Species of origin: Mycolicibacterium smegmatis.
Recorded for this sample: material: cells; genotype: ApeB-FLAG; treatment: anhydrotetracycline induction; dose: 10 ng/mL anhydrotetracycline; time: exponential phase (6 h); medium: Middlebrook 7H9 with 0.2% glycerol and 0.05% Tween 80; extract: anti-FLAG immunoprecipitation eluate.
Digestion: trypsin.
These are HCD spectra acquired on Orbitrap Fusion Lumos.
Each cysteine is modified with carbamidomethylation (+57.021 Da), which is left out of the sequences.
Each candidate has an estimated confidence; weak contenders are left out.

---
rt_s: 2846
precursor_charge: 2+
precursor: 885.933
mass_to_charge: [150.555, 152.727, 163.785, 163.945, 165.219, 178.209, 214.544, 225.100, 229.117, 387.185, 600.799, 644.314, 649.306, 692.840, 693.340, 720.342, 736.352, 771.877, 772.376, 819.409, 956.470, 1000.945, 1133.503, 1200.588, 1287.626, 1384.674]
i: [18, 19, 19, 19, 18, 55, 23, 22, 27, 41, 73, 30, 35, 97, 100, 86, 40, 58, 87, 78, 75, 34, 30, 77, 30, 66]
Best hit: IDASPSPFHVCATAAAR
Conf.: almost certain, 99%
Chemical formula: C76H119N23O24S; Monoisotopic mass: 1769.8519 Da; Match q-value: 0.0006; Measured neutral mass: 1769.851 Da; Peptide ends: one end was not made by the enzyme; Residues whose order the peaks leave open: I1-D2, P7-F8, C11-R17
Fragment annotation: y13++ 13C 693.340 | y13++ 692.840 | y15++ 13C 772.376 | y7+ 720.342 | y8+ 819.409 | y11+ 1200.588 | y9+ 956.470 | y11++ 600.799 | y13+ 1384.674 | y15++ 771.877 | b4+ 387.185 | y14++ 736.352 | y12+ 1287.626 | y12++ 644.314 | b2+ 229.117